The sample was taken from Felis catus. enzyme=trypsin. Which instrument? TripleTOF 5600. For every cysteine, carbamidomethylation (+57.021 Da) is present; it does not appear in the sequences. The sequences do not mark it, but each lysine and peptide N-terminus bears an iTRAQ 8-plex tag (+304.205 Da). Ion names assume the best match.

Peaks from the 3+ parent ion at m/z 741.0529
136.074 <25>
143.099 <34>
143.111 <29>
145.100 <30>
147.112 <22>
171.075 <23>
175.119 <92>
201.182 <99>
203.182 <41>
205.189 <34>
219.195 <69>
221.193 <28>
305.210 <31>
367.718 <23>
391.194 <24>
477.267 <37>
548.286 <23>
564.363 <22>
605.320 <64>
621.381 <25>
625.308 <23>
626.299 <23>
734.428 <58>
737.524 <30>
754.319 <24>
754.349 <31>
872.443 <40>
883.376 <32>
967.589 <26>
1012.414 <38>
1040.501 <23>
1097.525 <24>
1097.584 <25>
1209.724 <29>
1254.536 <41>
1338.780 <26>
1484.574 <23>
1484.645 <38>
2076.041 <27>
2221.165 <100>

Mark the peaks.
y1 +R = 175.119, y3 +SE = 391.194, y6 +ESF = 754.349, y7 +E = 883.376, y8 +E = 1012.414, y10 +EL = 1254.536, y12 +TE = 1484.645, b1 +K = 737.524, b3 +TE = 967.589, b5 +EL = 1209.724, b6 +E = 1338.780

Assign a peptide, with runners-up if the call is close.
KTEELEEESFSER - confident, 99%

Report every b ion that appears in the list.
b1, b3, b5 and b6.

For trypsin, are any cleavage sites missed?
Cleavage did not occur after K1; the total is 1.

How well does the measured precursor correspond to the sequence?
Compared with the calculated m/z (741.0530), the error amounts to -0.1 ppm.